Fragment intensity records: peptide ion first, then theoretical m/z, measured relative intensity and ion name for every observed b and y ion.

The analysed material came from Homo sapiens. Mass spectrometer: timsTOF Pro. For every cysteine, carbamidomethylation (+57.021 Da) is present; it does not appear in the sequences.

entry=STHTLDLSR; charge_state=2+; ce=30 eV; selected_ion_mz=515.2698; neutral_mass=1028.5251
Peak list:
262.151   3 [y2]
326.146   12 [b3]
375.235   12 [y3]
427.194   5 [b4]
490.262   8 [y4]
540.278   5 [b5]
603.346   44 [y5]
655.305   7 [b6]
704.394   100 [y6]
768.389   4 [b7]
841.453   14 [y7]
855.421   2 [b8]
942.500   3 [y8]
END

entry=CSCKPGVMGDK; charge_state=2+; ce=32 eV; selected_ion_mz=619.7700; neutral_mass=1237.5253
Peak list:
408.101   50 [b3]
450.202   81 [y4]
536.196   100 [b4]
606.292   46 [y6]
633.248   81 [b5]
690.270   64 [b6]
703.344   83 [y7]
789.338   98 [b7]
831.439   63 [y8]
977.400   81 [b9]
991.470   62 [y9]
1092.427   61 [b10]
END

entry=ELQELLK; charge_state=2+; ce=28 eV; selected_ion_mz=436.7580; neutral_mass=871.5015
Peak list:
260.197   100 [y2]
371.193   84 [b3]
502.324   58 [y4]
630.382   86 [y5]
743.466   69 [y6]
END

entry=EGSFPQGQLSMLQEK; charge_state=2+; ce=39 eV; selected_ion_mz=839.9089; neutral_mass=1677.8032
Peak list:
404.214   100 [y3]
421.172   94 [b4]
648.339   66 [y5]
735.371   52 [y6]
831.363   60 [b8]
848.455   19 [y7]
944.447   41 [b9]
976.513   26 [y8]
1033.535   49 [y9]
1258.646   45 [y11]
1275.604   61 [b12]
END

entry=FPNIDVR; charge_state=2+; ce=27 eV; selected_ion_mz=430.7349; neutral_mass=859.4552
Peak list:
274.187   44 [y2]
359.171   19 [b3]
389.214   68 [y3]
502.298   35 [y4]
616.341   100 [y5]
713.394   53 [y6]
END

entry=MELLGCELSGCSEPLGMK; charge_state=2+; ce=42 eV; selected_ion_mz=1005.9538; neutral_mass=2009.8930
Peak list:
544.280   47 [b5]
545.312   74 [y5]
833.353   100 [b7]
946.437   53 [b8]
978.438   40 [y9]
1065.470   28 [y10]
1090.491   38 [b10]
1178.554   39 [y11]
1637.733   25 [y15]
END

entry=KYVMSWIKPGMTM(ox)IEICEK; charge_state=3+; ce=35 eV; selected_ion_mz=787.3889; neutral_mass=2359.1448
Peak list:
396.202   43 [y6++]
469.720   41 [y7++]
520.244   73 [y8++]
711.867   44 [b12++]
785.385   40 [b13++]
791.397   100 [y6]
906.448   48 [b15++]
908.470   34 [b7]
938.432   36 [y7]
985.466   24 [y16++]
1039.480   27 [y8]
1133.618   27 [b9]
1324.595   19 [y11]
1422.727   12 [b12]
END